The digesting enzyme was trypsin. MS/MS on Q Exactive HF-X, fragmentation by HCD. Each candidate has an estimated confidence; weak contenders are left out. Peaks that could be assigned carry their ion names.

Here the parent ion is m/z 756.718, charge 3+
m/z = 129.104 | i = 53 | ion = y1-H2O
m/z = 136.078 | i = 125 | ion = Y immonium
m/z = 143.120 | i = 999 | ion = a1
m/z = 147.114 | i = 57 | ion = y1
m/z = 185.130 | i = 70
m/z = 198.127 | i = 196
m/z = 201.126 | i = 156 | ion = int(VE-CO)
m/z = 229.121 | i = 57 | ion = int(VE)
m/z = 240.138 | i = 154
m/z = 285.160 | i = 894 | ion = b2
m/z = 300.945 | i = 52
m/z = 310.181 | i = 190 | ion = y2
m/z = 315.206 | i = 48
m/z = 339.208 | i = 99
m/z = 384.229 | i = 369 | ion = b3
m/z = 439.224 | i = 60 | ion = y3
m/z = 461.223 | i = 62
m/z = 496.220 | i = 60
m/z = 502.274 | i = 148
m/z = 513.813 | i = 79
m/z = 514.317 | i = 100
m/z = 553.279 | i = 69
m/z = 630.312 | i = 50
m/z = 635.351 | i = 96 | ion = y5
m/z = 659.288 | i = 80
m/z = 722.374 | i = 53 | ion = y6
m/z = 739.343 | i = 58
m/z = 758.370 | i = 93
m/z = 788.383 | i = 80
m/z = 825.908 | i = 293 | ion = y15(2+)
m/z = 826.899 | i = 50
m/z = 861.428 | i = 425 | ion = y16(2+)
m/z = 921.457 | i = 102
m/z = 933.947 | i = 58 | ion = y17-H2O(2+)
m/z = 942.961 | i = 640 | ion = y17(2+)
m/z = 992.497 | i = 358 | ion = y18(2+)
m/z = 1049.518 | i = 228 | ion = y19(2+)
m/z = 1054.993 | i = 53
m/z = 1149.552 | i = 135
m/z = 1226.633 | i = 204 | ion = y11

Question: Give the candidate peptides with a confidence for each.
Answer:
  [Carbamidomethyl]-LNVYAGTEHPHAAQSPVEYK (confidence 0.85)
  another sequence or form (confidence 0.15)

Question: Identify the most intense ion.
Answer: That peak, m/z 143.120, is a1: the first residue (L), charge 1+, minus CO.

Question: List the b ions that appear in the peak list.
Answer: b2 and b3.

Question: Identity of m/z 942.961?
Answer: m/z 942.961 is due to y17(2+), that is, the last 17 residues (YAGTEHPHAAQSPVEYK), charge 2+.

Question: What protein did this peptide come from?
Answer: Large ribosomal subunit protein uL13 (rplM, A0A1D2KUI6, Brochothrix thermosphacta), residues 123 to 142.